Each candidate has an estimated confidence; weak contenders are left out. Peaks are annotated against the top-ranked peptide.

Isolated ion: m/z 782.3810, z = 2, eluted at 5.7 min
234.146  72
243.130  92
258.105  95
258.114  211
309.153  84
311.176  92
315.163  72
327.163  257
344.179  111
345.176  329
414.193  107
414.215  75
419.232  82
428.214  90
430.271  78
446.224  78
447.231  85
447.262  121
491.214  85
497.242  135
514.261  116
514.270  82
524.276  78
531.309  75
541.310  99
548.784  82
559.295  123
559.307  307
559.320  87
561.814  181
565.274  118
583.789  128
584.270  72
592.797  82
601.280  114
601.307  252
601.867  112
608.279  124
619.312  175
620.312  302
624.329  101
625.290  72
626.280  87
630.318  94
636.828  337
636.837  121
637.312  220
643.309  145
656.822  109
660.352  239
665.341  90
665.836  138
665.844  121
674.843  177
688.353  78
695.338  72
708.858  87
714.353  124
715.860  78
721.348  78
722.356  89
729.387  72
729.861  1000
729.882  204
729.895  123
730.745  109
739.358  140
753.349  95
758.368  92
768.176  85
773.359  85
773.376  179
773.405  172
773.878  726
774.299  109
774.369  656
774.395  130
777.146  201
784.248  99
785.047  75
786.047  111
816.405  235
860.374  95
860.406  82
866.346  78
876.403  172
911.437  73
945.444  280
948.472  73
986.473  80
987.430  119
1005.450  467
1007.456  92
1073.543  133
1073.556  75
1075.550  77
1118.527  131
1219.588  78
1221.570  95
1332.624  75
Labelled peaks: 491.214: y(5); 619.312: y(6); 876.403: y(8); 1005.450: y(9); 1118.527: y(10); 1219.588: y(11); 345.176: b(3); 446.224: b(4); 559.307: b(5); 688.353: b(6); 816.405: b(7); 945.444: b(8); 1073.543: b(9); 601.307: b(10)++; 636.828: b(11)++; 665.341: b(12)++; 729.861: b(13)++; 987.430: y(9)-H2O; 601.280: y(11)-H2O++; 327.163: b(3)-H2O; 428.214: b(4)-H2O; 592.797: b(10)-NH3++; 656.822: b(12)-NH3++; 721.348: b(13)-NH3++; 773.376: prec-H2O++; 773.878: prec-NH3++; 344.179: internal ETI; 514.261: internal QEKQ; 665.836: b(12)++ iso1; 665.844: b(12)++ iso1
Best candidate: SKETIEQEKQAGES
How sure: secure
Modified residues: none
Chemical formula: C63H106N18O28
Calculated mass: 1562.7424 Da
Error: +3.2 ppm
Intensity explained: 44%
Cleavages seen: 11 of 13
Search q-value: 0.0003
Protein's organism: Mus musculus
Order not fixed by the main ion series: S1-E3

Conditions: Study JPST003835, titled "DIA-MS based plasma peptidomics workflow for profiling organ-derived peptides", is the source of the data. The sample material stems from Mus musculus. Sample conditions: material: hippocampus; extract: endogenous peptide extract. Enzyme field: none; sample not digested. Recorded on timsTOF HT.